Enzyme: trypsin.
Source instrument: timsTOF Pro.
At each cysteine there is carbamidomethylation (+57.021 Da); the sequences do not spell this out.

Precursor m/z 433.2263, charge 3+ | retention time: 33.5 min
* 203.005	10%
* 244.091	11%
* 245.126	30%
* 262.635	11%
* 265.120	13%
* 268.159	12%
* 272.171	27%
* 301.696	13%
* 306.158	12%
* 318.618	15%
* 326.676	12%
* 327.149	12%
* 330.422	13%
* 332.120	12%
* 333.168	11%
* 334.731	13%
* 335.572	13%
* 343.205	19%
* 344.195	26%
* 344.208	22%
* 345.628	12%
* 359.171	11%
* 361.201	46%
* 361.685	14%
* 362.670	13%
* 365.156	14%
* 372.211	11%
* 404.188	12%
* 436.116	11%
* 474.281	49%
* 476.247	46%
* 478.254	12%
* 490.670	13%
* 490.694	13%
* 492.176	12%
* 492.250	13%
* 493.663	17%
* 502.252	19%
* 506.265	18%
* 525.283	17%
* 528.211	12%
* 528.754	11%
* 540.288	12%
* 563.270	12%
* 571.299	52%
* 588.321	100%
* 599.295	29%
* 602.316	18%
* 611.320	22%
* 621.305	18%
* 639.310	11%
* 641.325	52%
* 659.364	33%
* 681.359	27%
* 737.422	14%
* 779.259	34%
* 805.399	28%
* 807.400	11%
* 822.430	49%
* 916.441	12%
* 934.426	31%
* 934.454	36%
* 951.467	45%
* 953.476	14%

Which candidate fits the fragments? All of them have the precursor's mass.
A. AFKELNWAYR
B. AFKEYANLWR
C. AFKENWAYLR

The answer is B, AFKEYANLWR. Counting the matched b and y ions gives 4 for A, 9 for B and 4 for C.

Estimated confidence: 99%
What each peak is: 361.201 (y_2), 404.188 (b_7-NH3^2+), 474.281 (y_3), 476.247 (b_4), 540.288 (y_8^2+), 571.299 (y_4-NH3), 588.321 (y_4), 611.320 (a_5), 621.305 (b_5-H2O), 639.310 (b_5), 659.364 (y_5), 805.399 (y_6-NH3), 822.430 (y_6), 934.454 (y_7-NH3), 951.467 (y_7)